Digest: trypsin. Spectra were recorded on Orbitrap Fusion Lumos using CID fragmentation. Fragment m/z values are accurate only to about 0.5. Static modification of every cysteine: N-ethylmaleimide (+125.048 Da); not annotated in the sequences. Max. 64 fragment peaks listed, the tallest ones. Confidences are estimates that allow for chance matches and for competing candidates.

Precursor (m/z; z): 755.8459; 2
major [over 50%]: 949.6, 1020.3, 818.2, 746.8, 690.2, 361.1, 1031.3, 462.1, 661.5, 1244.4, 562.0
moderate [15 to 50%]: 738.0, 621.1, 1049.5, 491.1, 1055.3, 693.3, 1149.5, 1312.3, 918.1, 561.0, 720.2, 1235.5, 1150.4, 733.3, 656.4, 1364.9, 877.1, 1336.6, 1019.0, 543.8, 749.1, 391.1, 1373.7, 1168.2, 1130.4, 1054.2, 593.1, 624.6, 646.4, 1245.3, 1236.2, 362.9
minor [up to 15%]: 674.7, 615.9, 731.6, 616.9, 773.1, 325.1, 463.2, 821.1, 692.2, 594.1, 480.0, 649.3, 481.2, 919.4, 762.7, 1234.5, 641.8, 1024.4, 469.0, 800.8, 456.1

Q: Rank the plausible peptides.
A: PTYEAMQEVTGER (99%)

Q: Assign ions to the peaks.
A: y3 +GER 361.1 | y4 +T 462.1 | y5 +V 561.0 | y6 +E 690.2 | y7 +Q 818.2 | y8 +M 949.6 | y9 +A 1020.3 | y10 +E 1149.5 | y11 +Y 1312.3 | b4 491.1 | b5 +A 562.0 | b6 +M 693.3 | b7 +Q 821.1 | b9 +EV 1049.5 | b12 +TGE 1336.6 | b9-H2O 1031.3 | precursor-H2O 2+ 746.8

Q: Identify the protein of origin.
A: Sucrase-isomaltase, intestinal (Mgam, A0A571BF69), residues 1466 to 1478.

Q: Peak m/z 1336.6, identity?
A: The peak at m/z 1336.6 is b12: the first 12 residues (PTYEAMQEVTGE), charge 1+.

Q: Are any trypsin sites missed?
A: No.